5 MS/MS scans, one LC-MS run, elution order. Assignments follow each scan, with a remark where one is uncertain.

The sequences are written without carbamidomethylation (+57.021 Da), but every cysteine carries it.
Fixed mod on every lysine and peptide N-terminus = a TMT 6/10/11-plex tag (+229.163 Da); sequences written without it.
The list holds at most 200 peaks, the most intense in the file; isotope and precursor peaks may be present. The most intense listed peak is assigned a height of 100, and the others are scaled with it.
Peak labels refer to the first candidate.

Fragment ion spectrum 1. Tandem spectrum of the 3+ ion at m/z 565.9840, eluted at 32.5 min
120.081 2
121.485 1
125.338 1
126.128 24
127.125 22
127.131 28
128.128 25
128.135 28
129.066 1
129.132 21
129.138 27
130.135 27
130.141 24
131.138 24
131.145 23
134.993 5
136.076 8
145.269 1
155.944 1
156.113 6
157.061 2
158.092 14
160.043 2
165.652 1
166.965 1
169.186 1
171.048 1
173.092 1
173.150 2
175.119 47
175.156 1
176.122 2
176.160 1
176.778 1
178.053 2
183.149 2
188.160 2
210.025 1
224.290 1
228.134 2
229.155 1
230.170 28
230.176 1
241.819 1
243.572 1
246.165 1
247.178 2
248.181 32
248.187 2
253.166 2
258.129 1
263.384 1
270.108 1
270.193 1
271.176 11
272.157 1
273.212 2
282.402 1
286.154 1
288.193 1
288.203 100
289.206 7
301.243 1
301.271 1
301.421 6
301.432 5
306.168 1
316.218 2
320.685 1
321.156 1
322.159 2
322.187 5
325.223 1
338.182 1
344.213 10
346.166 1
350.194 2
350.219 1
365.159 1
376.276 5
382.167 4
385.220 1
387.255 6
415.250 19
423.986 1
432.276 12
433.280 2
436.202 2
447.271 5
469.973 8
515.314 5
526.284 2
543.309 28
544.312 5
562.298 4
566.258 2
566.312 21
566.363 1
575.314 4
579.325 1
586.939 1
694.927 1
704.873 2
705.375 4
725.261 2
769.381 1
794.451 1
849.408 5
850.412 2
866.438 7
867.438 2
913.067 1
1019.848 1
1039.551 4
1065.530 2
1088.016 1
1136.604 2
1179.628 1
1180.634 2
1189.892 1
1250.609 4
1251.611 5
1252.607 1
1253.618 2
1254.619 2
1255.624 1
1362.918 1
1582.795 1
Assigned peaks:
m/z 175.119: y1 +R
m/z 288.203: y2 +L
m/z 575.314: y5 +ATD
m/z 344.213: b1 +N
m/z 415.250: b2 +A
m/z 543.309: b3 +Q
m/z 704.873: b11^2+
m/z 158.092: y1-17
m/z 270.193: y2-18
m/z 271.176: y2-17
m/z 385.220: y3-18
m/z 1039.551: y9-17
m/z 1136.604: y10-17
m/z 526.284: b3-17
m/z 316.218: a1
m/z 387.255: a2
m/z 515.314: a3
m/z 173.092: int AT
m/z 579.325: int PPIRD
m/z 230.170: whole tag
m/z 126.128: reporter
m/z 127.125: reporter
m/z 127.131: reporter
m/z 128.128: reporter
m/z 128.135: reporter
m/z 129.132: reporter
m/z 129.138: reporter
m/z 130.135: reporter
m/z 130.141: reporter
m/z 131.138: reporter
m/z 131.145: reporter
m/z 176.122: y1 isotope
m/z 289.206: y2 isotope
m/z 544.312: b3 isotope
m/z 705.375: b11^2+ isotope
Likeliest peptide: NAQPPIRDATDLR
Conf.: 90%

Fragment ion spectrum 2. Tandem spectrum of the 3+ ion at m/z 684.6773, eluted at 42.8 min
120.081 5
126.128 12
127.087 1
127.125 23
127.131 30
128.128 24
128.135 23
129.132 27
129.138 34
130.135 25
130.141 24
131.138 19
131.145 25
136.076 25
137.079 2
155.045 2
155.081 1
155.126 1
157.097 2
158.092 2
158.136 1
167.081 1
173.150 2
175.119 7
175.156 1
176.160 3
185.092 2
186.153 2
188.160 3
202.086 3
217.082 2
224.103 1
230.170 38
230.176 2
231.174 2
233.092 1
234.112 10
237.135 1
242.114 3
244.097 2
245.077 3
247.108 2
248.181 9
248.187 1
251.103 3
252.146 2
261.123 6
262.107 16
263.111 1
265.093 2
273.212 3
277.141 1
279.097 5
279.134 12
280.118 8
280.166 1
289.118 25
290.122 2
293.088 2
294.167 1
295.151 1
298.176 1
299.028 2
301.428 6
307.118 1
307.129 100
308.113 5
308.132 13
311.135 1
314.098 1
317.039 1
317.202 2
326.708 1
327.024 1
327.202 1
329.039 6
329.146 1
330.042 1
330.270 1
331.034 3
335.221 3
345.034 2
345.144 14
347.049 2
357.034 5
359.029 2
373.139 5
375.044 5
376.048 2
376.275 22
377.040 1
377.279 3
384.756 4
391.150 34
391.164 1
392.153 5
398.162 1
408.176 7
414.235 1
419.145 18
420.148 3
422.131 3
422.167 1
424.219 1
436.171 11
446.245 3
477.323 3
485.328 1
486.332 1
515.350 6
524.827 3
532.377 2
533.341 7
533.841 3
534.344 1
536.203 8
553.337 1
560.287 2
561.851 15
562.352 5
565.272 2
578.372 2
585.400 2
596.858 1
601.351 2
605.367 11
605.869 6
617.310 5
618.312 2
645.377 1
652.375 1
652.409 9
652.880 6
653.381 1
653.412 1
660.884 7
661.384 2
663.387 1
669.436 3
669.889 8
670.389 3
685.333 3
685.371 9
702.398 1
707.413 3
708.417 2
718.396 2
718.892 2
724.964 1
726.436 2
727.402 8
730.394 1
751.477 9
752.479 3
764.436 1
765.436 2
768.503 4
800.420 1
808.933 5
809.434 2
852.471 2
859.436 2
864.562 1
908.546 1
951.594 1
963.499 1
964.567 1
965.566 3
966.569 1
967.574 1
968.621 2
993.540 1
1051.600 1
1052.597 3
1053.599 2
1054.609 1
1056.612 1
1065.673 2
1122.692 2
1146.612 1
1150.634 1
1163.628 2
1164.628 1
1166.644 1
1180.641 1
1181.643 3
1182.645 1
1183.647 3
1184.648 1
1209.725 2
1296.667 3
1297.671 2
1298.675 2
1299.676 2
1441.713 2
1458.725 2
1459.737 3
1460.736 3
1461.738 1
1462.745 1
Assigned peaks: no ion series assigned
Likeliest peptide: no reliable match

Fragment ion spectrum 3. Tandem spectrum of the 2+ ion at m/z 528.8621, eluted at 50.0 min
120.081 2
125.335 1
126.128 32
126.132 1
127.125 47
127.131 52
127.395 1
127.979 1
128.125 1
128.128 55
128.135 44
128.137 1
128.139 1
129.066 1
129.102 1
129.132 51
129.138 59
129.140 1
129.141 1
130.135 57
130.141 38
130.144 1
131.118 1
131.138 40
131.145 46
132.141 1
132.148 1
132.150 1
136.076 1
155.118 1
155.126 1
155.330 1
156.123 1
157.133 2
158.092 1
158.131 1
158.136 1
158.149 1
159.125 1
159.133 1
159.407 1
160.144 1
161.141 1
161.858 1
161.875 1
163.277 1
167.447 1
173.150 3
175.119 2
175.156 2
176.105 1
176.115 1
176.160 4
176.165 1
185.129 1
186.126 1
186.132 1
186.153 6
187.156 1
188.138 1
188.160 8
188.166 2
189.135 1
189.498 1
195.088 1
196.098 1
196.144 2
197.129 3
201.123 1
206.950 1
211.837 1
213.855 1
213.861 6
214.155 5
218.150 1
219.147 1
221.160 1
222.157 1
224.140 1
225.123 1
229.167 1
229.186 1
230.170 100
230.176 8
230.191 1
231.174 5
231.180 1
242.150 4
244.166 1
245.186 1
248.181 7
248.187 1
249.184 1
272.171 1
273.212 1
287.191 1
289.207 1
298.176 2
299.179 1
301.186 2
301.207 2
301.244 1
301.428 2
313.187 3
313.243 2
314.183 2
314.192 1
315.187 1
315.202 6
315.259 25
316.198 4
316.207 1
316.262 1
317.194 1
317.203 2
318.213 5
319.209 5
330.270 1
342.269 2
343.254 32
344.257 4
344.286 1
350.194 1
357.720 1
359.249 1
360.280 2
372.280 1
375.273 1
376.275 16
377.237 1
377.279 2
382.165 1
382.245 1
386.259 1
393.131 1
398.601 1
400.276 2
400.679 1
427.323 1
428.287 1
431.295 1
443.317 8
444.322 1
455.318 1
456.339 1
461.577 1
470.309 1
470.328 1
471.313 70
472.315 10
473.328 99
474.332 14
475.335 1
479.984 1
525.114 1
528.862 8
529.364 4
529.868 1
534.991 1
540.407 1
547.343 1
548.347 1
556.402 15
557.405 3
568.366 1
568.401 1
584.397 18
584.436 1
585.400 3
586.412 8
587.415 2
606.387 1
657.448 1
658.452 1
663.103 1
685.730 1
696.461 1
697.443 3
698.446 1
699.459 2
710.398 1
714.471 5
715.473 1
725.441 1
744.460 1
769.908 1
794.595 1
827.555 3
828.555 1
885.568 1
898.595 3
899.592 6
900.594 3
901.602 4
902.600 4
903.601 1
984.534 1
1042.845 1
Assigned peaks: no ion series assigned
Likeliest peptide: none found

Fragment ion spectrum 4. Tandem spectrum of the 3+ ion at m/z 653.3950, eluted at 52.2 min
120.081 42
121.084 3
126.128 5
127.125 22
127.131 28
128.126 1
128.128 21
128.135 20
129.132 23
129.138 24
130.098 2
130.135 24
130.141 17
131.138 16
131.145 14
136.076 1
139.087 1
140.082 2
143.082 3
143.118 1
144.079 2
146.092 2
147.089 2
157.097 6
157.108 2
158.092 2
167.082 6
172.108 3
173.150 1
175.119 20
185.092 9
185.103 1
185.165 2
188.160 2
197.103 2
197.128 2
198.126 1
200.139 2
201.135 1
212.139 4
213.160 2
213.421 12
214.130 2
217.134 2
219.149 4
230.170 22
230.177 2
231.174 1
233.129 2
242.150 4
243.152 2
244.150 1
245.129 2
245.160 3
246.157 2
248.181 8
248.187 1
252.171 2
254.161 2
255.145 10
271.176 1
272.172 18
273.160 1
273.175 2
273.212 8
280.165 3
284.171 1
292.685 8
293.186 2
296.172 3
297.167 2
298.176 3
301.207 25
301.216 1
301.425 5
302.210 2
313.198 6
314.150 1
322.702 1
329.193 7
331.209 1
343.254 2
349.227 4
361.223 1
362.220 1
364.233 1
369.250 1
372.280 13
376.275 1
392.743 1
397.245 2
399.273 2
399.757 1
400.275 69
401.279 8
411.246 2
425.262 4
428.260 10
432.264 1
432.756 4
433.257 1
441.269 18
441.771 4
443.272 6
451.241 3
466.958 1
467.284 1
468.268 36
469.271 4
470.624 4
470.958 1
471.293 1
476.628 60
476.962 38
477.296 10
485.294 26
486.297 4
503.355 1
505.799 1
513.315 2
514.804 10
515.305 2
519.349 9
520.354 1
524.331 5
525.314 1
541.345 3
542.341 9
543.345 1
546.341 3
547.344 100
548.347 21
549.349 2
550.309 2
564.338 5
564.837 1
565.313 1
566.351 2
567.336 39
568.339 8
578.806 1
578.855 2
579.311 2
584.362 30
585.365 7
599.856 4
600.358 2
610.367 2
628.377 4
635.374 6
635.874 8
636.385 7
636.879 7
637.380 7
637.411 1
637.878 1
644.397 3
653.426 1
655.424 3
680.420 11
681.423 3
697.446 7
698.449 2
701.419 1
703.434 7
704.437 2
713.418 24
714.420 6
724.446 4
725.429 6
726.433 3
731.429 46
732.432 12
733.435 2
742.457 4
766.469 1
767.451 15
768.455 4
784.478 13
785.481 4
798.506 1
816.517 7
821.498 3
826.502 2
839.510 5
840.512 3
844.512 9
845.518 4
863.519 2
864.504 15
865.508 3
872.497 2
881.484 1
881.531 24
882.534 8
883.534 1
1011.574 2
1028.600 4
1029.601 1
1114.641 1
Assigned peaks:
m/z 175.119: y1 +R
m/z 272.172: y2 +P
m/z 428.260: y3 +R
m/z 584.362: y4 +R
m/z 292.685: y4^2+
m/z 697.446: y5 +L
m/z 349.227: y5^2+
m/z 784.478: y6 +S
m/z 392.743: y6^2+
m/z 301.207: b1 +A
m/z 158.092: y1-17
m/z 255.145: y2-17
m/z 411.246: y3-17
m/z 566.351: y4-18
m/z 567.336: y4-17
m/z 284.171: y4-17^2+
m/z 680.420: y5-17
m/z 766.469: y6-18
m/z 767.451: y6-17
m/z 713.418: y12-18^2+
m/z 579.311: b9-17^2+
m/z 273.212: a1
m/z 126.128: reporter
m/z 127.125: reporter
m/z 127.131: reporter
m/z 128.126: reporter
m/z 128.128: reporter
m/z 128.135: reporter
m/z 129.132: reporter
m/z 129.138: reporter
m/z 130.135: reporter
m/z 130.141: reporter
m/z 131.138: reporter
m/z 131.145: reporter
m/z 273.175: y2 isotope
m/z 293.186: y4^2+ isotope
m/z 302.210: b1 isotope
m/z 568.339: y4-17 isotope
m/z 585.365: y4 isotope
m/z 681.423: y5-17 isotope
m/z 698.449: y5 isotope
m/z 768.455: y6-17 isotope
m/z 785.481: y6 isotope
Likeliest peptide: ATLIQSPPHSLRRPR
Conf.: 20%
Runners-up: ATLIQSPHPSLRRPR (10%)
Two adjacent residues could be the other way round.

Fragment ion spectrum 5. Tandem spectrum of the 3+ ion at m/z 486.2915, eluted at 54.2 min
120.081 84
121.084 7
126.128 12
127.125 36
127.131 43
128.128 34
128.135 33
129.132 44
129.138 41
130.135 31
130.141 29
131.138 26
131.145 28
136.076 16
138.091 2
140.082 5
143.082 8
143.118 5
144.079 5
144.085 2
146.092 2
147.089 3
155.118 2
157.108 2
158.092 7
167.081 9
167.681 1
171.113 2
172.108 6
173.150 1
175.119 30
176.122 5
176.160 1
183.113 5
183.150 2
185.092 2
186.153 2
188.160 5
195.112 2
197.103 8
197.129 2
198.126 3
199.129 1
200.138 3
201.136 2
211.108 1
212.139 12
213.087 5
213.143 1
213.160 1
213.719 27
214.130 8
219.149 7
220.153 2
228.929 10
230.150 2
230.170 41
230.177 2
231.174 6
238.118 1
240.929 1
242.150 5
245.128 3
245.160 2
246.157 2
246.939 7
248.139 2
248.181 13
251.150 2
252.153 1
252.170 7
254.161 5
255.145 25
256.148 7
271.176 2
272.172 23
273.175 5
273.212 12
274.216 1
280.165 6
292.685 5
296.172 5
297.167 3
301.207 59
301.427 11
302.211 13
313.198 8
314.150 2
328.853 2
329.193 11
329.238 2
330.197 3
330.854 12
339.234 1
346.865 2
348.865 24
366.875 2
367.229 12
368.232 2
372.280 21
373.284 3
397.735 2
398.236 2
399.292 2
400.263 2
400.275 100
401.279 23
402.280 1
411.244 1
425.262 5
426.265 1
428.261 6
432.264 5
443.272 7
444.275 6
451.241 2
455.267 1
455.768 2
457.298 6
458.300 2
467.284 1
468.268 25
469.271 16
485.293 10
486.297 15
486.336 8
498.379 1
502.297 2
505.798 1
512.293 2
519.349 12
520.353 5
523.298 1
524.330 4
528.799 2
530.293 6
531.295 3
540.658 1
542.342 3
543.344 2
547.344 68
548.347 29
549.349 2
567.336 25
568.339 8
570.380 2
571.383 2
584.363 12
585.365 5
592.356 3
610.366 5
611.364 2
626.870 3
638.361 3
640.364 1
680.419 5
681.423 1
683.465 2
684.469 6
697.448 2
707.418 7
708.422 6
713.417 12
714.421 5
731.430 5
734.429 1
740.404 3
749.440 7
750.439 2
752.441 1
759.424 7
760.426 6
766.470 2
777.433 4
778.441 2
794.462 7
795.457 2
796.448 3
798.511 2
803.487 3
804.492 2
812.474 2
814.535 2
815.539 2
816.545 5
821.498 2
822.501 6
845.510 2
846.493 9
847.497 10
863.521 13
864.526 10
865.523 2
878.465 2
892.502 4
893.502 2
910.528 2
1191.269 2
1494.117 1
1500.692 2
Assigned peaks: no ion series assigned
Likeliest peptide: no reliable match

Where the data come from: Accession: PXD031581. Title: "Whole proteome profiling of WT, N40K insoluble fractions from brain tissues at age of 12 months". Source species: Mus musculus. Experimental condition: run type: fraction series; material: hippocampus; time: 12 months of age; extract: RIPA-insoluble fraction (8 M urea, 2% SDS); tmt mix: wild type and N40K transgenic; fraction: 29. Proteins were subjected to digestion with trypsin. MS2 spectra: HCD, acquired on Q Exactive HF.